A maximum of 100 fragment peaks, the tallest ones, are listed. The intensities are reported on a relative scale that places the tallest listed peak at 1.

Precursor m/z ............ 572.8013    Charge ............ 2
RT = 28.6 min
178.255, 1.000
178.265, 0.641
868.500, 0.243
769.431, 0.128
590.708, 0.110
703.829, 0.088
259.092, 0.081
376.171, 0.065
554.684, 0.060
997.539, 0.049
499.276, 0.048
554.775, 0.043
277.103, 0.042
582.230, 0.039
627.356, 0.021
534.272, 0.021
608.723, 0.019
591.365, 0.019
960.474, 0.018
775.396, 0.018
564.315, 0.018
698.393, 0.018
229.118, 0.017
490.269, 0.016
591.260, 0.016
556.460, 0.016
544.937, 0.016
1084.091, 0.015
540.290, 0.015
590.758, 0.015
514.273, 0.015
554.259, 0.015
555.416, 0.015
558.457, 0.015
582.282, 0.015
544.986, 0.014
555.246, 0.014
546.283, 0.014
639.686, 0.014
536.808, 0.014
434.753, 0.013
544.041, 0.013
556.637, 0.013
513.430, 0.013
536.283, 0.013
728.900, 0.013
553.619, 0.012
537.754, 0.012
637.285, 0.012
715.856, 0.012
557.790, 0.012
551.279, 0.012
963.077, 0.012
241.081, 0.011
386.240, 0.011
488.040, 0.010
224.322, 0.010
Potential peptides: {"ALNATRAAVEE": "confident"}
Modified residues: none | Chemical formula: C47H81N15O18 | Calculated mass: 1143.5884 Da | Explained intensity: 23% | Order not shown by the fragments: A1-L2, N3-A4, T5-R6
Identified fragments:
* 259.092 = y2-H2O
* 277.103 = y2
* 376.171 = y3
* 434.753 = b9(2+)
* 490.269 = b10-H2O(2+)
* 499.276 = b10(2+)
* 627.356 = b6
* 698.393 = b7
* 769.431 = b8
* 775.396 = y7
* 868.500 = b9
* 960.474 = y9
* 997.539 = b10

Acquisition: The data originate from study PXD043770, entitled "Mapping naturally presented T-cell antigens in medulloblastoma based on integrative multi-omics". The biological source of the sample is Homo sapiens. Sample conditions: material: brain tumor tissue; clinical group: medulloblastoma; extract: HLA class I immunoprecipitation (W6/32). Prep note: protease digestion skipped. Acquisition details: instrument Orbitrap Fusion Lumos, fragmentation CID.